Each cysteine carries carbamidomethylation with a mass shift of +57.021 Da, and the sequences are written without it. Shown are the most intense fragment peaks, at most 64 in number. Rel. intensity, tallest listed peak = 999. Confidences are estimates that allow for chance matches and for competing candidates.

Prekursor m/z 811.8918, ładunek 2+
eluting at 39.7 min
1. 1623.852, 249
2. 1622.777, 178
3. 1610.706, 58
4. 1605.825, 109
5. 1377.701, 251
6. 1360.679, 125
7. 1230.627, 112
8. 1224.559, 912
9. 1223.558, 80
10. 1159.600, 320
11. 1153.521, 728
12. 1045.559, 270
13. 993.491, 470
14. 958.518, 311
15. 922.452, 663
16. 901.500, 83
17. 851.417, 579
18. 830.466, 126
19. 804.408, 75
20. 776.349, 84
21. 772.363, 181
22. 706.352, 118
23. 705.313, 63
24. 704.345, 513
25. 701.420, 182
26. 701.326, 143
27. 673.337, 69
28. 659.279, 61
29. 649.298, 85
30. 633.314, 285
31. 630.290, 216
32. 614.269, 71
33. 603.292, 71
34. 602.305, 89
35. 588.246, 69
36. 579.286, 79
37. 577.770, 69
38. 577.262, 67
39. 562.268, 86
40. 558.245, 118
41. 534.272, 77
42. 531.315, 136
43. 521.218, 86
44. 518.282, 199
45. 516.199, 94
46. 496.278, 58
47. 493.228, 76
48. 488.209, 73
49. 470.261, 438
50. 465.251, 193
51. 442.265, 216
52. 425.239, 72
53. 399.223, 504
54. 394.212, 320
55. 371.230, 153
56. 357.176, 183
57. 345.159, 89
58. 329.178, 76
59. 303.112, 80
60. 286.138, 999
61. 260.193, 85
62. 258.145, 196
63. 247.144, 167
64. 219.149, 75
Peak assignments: 260.193 = y2+ | 518.282 = y4+ | 633.314 = y5+ | 704.345 = y6+ | 851.417 = y7+ | 922.452 = y8+ | 993.491 = y9+ | 1153.521 = y10+ | 577.262 = y10++ | 1224.559 = y11+ | 286.138 = b3+ | 399.223 = b4+ | 470.261 = b5+ | 630.290 = b6+ | 701.326 = b7+ | 772.363 = b8+ | 371.230 = y3-H2O+ | 258.145 = a3+ | 442.265 = a5+ | 673.337 = a7+ | 1622.777 = precursor+ | 303.112 = ACA internal | 345.159 = IAC internal
Sequence: DGLIACAAFADEEIK [0.99]
Monoisotopic mass: 1621.7658 Da
Precursor mass error: +2.0 ppm
Cleavages seen: 10 of 14
Organism: Caulobacter vibrioides
Order taken from the database: D1-L3, I14-K15
Apparently also in the isolation window: VFFANSGAEAVEAAIK/2 at m/z 812.42, with 247.144 = b2+ | 394.212 = b3+ | 465.251 = b4+ | 531.315 = y5+ | 701.420 = y7+ | 830.466 = y8+ | 901.500 = y9+ | 958.518 = y10+ | 1159.600 = y12+ | 1230.627 = y13+ | 1377.701 = y14+

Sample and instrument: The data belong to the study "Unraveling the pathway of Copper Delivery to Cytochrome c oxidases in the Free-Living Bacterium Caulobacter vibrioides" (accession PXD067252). Sample from Caulobacter vibrioides NA1000. Conditions of this sample: strain: NA1000; material: whole cells. Proteins were digested with trypsin. The peptides were measured on timsTOF Pro.